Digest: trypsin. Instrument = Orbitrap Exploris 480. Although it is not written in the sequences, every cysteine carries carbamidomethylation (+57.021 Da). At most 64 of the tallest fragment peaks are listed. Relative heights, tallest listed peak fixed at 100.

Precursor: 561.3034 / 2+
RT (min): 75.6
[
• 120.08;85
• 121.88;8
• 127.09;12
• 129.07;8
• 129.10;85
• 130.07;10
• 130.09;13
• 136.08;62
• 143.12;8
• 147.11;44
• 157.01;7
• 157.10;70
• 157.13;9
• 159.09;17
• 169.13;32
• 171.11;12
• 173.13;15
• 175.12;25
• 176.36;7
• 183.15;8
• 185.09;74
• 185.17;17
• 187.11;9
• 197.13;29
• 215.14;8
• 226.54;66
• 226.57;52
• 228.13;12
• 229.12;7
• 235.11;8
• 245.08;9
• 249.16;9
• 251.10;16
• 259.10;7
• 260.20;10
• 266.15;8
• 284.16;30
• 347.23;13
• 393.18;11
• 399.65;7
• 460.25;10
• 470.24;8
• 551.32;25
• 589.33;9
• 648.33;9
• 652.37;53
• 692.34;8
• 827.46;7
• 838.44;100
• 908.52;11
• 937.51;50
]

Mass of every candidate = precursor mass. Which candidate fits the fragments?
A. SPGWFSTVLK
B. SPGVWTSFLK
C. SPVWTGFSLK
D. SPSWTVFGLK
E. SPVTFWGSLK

Choice C (SPVWTGFSLK). b and y ion matches: 4 for A, 4 for B, 10 for C, 4 for D and 7 for E.

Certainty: 0.99
Fragment assignments: {"120.08": "Imm-F", "129.10": "y1-H2O", "130.09": "y1-NH3", "147.11": "y1", "157.10": "a2", "159.09": "Imm-W", "169.13": "int PV-CO", "185.09": "b2", "197.13": "int PV", "235.11": "int FS", "260.20": "y2", "266.15": "b3-H2O", "284.16": "b3", "347.23": "y3", "393.18": "int TGFS", "460.25": "y8-H2O++", "470.24": "b4", "551.32": "y5", "652.37": "y6", "838.44": "y7", "937.51": "y8"}